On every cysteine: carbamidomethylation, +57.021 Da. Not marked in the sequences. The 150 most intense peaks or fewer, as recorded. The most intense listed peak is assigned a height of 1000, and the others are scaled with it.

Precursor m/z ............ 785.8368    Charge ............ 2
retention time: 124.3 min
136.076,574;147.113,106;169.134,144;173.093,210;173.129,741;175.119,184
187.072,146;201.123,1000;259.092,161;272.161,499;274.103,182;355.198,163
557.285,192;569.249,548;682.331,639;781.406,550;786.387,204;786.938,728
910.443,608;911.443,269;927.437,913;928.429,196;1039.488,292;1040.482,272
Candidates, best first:
1. SGEEEEEVLCSFR - 0.99
Molecular formula: C64H99N17O27S
Calculated mass: 1569.6617 Da
Share of listed intensity explained: 34%
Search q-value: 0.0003
Protein match: RanGAP, ran-binding protein 1-like protein (THAPSDRAFT_37047, B8CAX3)
Residues: 64-76
Peak assignments: y_1+ = 175.119, b_3+ = 274.103, y_4+ = 569.249, y_5+ = 682.331, y_6+ = 781.406, y_7+ = 910.443, y_7+ isotope = 911.443, y_8+ = 1039.488

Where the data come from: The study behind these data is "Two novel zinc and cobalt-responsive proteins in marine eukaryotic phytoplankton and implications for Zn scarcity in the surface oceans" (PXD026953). Sample conditions: organism: Thalassiosira pseudonana; strain: CCMP1335; material: whole cells; treatment: zinc added (no cobalt); time: log phase; medium: EDTA-buffered trace metal seawater medium. The digesting enzyme was trypsin. Acquisition was done on Q Exactive.